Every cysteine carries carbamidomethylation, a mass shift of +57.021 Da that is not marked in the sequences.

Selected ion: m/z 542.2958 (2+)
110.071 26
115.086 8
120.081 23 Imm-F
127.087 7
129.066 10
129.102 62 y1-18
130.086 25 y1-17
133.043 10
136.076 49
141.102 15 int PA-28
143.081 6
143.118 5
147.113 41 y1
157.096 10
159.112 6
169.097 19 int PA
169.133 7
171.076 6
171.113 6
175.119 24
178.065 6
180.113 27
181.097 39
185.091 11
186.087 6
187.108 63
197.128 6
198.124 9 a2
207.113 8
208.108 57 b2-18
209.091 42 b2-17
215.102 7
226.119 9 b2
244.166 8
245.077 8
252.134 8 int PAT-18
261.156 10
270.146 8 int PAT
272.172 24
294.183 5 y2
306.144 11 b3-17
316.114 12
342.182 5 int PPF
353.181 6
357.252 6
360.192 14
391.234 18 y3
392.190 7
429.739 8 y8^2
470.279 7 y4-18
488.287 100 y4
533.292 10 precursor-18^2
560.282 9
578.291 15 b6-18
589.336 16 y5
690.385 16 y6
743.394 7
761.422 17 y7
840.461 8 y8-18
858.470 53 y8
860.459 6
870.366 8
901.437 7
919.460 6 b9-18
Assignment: QPPATTPPFK (confidence 99%)
PTMs: none; Calculated mass: 1082.5760 Da; Precursor mass error: +0.9 ppm; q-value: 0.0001; Organism: Homo sapiens

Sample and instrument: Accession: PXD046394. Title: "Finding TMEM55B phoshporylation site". The sample comes from Homo sapiens. Recorded for this sample: strain: U2OS; material: cells; genotype: TMEM55B wild type-GFP expression (adenovirus); extract: GFP pull-down, gel band, chymotrypsin digest. For these measurements the instrument was Orbitrap Fusion Lumos and fragmentation was done by HCD.